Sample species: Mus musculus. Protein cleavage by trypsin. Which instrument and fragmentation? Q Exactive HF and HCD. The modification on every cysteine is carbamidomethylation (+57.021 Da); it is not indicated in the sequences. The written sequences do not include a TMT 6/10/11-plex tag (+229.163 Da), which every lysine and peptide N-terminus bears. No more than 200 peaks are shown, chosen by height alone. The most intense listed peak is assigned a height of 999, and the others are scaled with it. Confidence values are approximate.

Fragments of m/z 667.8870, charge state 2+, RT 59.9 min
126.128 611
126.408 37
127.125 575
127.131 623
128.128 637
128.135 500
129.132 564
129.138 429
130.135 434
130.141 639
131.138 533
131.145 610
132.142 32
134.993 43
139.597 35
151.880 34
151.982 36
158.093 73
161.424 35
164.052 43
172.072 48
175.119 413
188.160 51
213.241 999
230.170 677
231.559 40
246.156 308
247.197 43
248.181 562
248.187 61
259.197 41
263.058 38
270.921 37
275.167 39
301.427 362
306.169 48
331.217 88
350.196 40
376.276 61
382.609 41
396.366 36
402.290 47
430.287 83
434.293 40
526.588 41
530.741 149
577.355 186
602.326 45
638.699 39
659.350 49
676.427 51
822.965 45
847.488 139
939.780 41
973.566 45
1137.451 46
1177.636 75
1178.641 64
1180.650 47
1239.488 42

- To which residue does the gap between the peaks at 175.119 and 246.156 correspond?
  A gap of 71.037 fits alanine (A), residue mass 71.037.

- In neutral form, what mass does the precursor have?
  Applying (m/z − 1.00728) × 2 yields 1333.759 Da.

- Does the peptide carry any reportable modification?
  Modifications to report: none.

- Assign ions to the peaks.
  175.12 -> y1, 246.16 -> y2, 602.33 -> y5, 659.35 -> y6, 331.22 -> b1, 430.29 -> b2, 577.36 -> b3, 676.43 -> b4, 847.49 -> b6, 158.09 -> y1-17, 402.29 -> a2, 230.17 -> intact tag, 126.13 -> reporter ion, 127.13 -> reporter ion, 127.13 -> reporter ion, 128.13 -> reporter ion, 128.14 -> reporter ion, 129.13 -> reporter ion, 129.14 -> reporter ion, 130.14 -> reporter ion, 130.14 -> reporter ion, 131.14 -> reporter ion, 131.15 -> reporter ion, 132.14 -> reporter ion 13C

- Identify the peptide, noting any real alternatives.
  TVFVGNLEAR (prob. 99%)